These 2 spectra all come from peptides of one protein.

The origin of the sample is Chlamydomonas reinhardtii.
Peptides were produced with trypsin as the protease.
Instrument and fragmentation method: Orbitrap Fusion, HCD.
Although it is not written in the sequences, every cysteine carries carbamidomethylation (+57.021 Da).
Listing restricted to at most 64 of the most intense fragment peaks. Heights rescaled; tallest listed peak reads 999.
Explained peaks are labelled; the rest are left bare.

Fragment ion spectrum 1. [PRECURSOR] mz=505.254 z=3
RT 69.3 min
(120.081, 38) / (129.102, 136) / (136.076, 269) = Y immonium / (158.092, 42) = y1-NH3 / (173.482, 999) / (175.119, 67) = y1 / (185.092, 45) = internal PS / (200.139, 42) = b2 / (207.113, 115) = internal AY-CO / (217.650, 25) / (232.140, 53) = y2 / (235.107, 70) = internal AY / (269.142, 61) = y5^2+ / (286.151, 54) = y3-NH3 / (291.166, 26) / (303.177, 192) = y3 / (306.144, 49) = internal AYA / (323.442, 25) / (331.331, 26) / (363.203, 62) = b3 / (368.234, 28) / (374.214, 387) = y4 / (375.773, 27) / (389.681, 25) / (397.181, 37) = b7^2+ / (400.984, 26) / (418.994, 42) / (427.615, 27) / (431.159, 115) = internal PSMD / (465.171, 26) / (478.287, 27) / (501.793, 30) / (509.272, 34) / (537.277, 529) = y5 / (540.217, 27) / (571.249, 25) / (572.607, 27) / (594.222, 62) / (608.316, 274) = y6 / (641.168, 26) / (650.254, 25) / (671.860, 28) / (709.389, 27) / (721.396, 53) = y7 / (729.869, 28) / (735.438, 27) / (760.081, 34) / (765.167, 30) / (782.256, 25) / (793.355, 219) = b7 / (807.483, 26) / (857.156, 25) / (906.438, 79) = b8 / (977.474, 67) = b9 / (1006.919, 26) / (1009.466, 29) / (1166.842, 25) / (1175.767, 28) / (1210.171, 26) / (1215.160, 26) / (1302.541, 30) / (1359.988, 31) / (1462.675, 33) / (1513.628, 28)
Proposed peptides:
#1 AKYPSMDLAYAAGR, probability 98%

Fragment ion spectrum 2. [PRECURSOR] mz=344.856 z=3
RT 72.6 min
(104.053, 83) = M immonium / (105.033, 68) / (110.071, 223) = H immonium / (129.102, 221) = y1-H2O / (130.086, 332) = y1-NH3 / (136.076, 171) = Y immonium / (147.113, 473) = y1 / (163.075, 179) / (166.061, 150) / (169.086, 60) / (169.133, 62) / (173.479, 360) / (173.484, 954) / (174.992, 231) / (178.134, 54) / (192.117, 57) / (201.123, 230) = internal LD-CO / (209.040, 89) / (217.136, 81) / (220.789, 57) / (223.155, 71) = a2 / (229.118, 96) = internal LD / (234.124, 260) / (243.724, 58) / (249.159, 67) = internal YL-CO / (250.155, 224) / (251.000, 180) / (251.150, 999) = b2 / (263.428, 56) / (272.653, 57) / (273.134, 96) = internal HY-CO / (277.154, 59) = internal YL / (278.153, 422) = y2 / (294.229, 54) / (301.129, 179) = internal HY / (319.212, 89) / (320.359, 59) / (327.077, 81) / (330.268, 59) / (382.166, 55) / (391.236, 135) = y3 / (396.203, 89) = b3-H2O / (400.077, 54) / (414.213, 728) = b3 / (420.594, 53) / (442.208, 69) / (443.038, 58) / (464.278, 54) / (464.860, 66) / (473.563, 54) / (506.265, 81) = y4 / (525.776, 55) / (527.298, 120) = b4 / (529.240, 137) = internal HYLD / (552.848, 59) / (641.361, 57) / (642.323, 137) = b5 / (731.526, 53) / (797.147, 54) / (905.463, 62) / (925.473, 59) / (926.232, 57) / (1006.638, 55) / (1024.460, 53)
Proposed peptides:
#1 IHYLDIMK, probability 99%

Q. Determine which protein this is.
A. 1-deoxy-D-xylulose-5-phosphate reductoisomerase (CHLRE_12g546050v5, A0A2K3D6J2).

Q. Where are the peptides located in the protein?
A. AKYPSMDLAYAAGR (360-373), IHYLDIMK (398-405).

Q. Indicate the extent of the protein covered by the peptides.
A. In residues: 22 of 455, or 5%.